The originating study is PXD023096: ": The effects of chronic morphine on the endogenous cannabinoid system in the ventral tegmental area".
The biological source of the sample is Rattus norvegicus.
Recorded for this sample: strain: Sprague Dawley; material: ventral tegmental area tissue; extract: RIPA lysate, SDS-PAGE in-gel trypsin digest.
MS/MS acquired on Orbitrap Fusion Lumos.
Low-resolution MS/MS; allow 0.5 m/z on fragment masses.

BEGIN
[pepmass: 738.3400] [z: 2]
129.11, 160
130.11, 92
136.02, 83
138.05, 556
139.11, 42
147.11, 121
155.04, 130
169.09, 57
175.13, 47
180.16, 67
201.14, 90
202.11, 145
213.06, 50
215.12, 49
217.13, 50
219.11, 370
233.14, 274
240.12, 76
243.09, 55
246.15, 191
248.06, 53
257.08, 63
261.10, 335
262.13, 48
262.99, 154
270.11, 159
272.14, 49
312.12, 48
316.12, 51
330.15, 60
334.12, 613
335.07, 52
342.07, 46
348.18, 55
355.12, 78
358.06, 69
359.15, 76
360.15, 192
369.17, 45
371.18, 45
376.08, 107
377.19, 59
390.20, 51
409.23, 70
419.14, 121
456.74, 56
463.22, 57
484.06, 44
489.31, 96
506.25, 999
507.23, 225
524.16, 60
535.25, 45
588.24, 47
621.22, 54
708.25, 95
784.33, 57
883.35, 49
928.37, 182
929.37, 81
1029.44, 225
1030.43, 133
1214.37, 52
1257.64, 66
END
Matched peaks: y1-H2O 129.11; immonium Y 136.02; y1 147.11; b2-H2O 201.14; b2 219.11; y2 246.15; b3-H2O 316.12; b3 334.12; y3 409.23; a4 419.14; y4-NH3 489.31; y4 506.25; y4 13C 507.23; b6-NH3 588.24; y5 621.22; y6 708.25; y8 928.37; y8 13C 929.37; y9 1029.44; y9 13C 1030.43; y11 1257.64
Proposed peptide: AM[Oxidation]DITGYSDPYVK
ID confidence: secure, 99%
PTMs: oxidation on M2
Elemental formula: C65H98N14O23S
Backbone bonds with an ion: 10 of 12
Protein: Synaptotagmin-6 (Syt6, Q62746)
Residues: 391-403
Organism: Rattus norvegicus
Order not shown by the fragments: A1-M2, G6-Y7